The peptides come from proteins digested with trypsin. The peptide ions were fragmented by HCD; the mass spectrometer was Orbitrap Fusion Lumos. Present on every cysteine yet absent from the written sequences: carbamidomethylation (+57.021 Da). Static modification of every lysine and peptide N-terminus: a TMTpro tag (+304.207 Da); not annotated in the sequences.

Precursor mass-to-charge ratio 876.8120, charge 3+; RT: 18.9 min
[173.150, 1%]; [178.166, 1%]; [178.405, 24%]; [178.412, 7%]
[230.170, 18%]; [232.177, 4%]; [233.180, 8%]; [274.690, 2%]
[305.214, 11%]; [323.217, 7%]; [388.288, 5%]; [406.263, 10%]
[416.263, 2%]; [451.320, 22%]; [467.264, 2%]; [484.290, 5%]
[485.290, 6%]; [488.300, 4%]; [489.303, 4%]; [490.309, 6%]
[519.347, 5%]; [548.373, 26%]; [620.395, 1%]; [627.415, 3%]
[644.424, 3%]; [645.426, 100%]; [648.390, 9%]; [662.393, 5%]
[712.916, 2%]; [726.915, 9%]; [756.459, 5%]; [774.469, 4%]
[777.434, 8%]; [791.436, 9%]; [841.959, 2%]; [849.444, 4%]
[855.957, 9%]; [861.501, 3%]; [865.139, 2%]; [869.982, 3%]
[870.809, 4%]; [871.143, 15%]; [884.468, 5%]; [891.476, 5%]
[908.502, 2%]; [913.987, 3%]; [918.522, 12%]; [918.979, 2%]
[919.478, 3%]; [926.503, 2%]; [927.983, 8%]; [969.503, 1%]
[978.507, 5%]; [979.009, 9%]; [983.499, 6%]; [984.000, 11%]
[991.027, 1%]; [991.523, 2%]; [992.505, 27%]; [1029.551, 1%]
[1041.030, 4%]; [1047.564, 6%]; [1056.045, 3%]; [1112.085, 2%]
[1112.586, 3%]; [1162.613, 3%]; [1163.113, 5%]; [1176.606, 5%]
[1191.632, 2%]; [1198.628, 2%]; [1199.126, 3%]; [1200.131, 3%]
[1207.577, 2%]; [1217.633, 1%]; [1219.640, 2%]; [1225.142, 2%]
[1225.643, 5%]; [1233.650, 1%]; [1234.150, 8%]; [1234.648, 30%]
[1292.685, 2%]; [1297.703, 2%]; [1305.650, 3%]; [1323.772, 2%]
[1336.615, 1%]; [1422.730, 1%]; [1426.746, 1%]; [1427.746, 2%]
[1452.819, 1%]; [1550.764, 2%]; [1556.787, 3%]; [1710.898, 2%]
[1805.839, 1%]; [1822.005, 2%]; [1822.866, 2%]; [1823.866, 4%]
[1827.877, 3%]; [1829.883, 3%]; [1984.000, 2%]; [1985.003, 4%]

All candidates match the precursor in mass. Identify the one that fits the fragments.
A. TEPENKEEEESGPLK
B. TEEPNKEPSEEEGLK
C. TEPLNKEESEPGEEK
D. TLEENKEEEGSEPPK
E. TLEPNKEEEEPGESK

It is D, TLEENKEEEGSEPPK. Looking at matched b and y ions, we get 4 for A, 4 for B, 5 for C, 31 for D and 6 for E.

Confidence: near certain
Labelled peaks: y1 = 451.320, y2 = 548.373, y2 2+ = 274.690, y3 = 645.426, y3 2+ = 323.217, y4 = 774.469, y5 = 861.501, y6 = 918.522, y7 = 1047.564, y8 = 1176.606, y9 = 1305.650, y11 2+ = 926.503, y12 2+ = 991.027, y14 2+ = 1112.085, b1 = 406.263, b2 = 519.347, b3 = 648.390, b4 = 777.434, b5 = 891.476, b6 = 1323.772, b6 2+ = 662.393, b7 = 1452.819, b7 2+ = 726.915, b8 2+ = 791.436, b9 = 1710.898, b9 2+ = 855.957, b10 2+ = 884.468, b11 2+ = 927.983, b12 = 1984.000, b12 2+ = 992.505, b13 2+ = 1041.030, y3-H2O = 627.415, y4-H2O = 756.459, y7-H2O = 1029.551, b11-H2O 2+ = 918.979, b11-NH3 2+ = 919.478, b12-H2O 2+ = 983.499, b12-NH3 2+ = 984.000, a3 = 620.395, parent-H2O 3+ = 870.809, parent-NH3 3+ = 871.143, tag ion = 305.214, y12 2+ 13C = 991.523, y14 2+ 13C = 1112.586, b12 13C = 1985.003